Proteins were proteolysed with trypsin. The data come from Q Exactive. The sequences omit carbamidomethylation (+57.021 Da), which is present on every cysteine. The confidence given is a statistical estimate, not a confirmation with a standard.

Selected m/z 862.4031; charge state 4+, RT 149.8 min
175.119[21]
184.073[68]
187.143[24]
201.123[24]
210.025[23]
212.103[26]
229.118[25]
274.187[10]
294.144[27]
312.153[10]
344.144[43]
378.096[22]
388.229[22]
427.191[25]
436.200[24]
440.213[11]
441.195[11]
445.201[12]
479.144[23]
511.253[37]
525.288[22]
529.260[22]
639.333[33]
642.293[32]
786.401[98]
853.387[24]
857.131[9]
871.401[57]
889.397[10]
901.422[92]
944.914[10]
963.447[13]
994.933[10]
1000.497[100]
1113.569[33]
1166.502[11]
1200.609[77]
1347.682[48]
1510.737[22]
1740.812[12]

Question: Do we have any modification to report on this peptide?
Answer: Yes, list oxidation on M15.

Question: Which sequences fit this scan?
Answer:
  QTVEAMQTILDDLTM[+15.9949]DDYFSIVDFNHNVR | very strong, 99%

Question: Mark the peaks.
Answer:
175.119,y1
274.187,y2
388.229,y3
525.288,y4
639.333,y5
786.401,y6
901.422,y7
1000.497,y8
1113.569,y9
1200.609,y10
1347.682,y11
1510.737,y12
1740.812,y14
994.933,y16++
1166.502,y19++
853.387,y21+++
529.260,b5
889.397,b8
212.103,b2-H2O
312.153,b3-NH3
440.213,b4-H2O
441.195,b4-NH3
511.253,b5-H2O
642.293,b6-H2O
871.401,b8-H2O
201.123,TV internal
229.118,VE internal
344.144,LDD internal
378.096,M[+15.9949]DD internal
479.144,TM[+15.9949]DD internal